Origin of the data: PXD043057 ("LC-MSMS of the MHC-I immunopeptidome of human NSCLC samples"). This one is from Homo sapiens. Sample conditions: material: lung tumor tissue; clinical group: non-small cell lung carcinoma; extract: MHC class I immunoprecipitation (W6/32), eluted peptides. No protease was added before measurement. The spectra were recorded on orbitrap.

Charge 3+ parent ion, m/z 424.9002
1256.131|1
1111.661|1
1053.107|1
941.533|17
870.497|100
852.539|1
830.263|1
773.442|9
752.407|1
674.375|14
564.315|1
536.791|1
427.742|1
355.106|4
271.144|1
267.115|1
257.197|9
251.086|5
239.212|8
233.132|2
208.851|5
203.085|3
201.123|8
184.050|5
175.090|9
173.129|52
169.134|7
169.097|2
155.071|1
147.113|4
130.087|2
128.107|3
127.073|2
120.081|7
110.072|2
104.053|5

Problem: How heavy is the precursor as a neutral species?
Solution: The value is 1271.679 Da, the product of (m/z − 1.00728) and 3.

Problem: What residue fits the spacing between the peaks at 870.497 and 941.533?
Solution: Spacing 71.036 -> alanine (A), residue mass 71.037.

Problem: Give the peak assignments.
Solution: 147.113 y1+ +K | 674.375 y5+ | 773.442 y6+ +V | 870.497 y7+ +P | 941.533 y8+ +A | 536.791 y9++ +M | 201.123 b2+ +SL | 130.087 y1-NH3+ | 173.129 a2+ | 169.097 internal-AP | 175.090 internal-MA-CO | 203.085 internal-MA | 104.053 M immonium

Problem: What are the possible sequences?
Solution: SLMAPVGRWQK (0.99)

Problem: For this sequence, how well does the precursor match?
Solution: The calculated m/z equals 424.9009; accordingly, the error equals -1.6 ppm.

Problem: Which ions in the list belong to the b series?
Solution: b2.

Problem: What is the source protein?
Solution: Multiple myeloma tumor-associated protein 2 (MMTAG2, Q9BU76), residues 34 to 44.